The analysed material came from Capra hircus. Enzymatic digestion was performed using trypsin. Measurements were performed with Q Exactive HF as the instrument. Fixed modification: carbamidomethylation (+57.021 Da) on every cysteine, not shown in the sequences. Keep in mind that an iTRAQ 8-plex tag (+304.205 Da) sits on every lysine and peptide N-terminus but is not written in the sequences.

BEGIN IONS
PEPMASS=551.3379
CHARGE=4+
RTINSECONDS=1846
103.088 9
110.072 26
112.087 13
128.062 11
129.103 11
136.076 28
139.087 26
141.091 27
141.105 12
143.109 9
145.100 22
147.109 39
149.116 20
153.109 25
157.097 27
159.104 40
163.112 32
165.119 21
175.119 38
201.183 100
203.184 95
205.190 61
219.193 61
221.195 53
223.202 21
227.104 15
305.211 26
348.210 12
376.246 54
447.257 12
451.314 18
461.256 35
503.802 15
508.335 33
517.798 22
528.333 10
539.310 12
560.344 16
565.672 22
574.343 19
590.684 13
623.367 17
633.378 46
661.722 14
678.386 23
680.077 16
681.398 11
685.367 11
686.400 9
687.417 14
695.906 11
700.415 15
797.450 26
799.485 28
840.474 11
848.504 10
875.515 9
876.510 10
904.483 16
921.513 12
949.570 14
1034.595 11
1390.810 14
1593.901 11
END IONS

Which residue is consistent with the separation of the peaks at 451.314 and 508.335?
The spacing comes out at 57.021. That corresponds to glycine (G), residue mass 57.021.

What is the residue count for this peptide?
11 residues.

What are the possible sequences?
AYRPELIKDGK (confidence 99%)

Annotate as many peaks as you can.
451.314 → y(1)
508.335 → y(2)
623.367 → y(3)
528.333 → y(4)²⁺
376.246 → b(1)
539.310 → b(2)
348.210 → b(3)²⁺
921.513 → b(5)
461.256 → b(5)²⁺
1034.595 → b(6)
517.798 → b(6)²⁺
574.343 → b(7)²⁺
565.672 → b(9)³⁺
876.510 → b(10)²⁺
678.386 → b(3)-NH3
904.483 → b(5)-NH3
112.087 → immonium R-NH3
136.076 → immonium Y
305.211 → cleaved tag